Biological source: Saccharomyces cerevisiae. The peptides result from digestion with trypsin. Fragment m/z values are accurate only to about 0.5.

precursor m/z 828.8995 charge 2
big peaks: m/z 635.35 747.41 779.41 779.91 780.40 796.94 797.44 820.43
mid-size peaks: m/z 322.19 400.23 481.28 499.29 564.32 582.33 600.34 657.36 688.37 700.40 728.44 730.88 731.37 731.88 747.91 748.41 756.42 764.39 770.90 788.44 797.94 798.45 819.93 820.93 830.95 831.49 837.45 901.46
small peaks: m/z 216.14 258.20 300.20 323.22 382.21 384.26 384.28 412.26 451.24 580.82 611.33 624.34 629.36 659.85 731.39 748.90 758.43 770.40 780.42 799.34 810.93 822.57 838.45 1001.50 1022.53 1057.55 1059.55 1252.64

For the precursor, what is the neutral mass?
Applying (m/z − 1.00728) × 2 yields 1655.784 Da.

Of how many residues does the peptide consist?
Its length is 16 residues.

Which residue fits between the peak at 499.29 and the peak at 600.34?
Gap 101.05: threonine (T), residue mass 101.05.

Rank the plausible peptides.
VPSGASTGVHEALEM(ox)R
Certainty: 99%

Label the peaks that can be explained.
  322.19 y(2)+
  384.26 a(5)+
  412.26 b(5)+
  451.24 y(3)+
  481.28 b(6)-H2O+
  499.29 b(6)+
  564.32 y(4)+
  582.33 b(7)-H2O+
  600.34 b(7)+
  629.36 a(8)+
  635.35 y(5)+
  657.36 b(8)+
  728.44 a(9)+
  730.88 y(14)++
  747.41 y(6)-NH3+
  756.42 b(9)+
  764.39 y(6)+
  770.40 y(15)-H2O++
  779.41 y(15)++
  819.93 precursor-H2O++
  901.46 y(7)+
  1022.53 b(11)+
  1057.55 y(9)+

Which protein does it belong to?
Enolase 1 (ENO1, P00924), residues 35 to 50; it is shared, with other genes numbering 1.

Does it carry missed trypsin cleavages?
Zero.

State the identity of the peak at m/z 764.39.
You are looking at y(6)+ at m/z 764.39, which corresponds to the last 6 residues (EALEMR), charge 1+.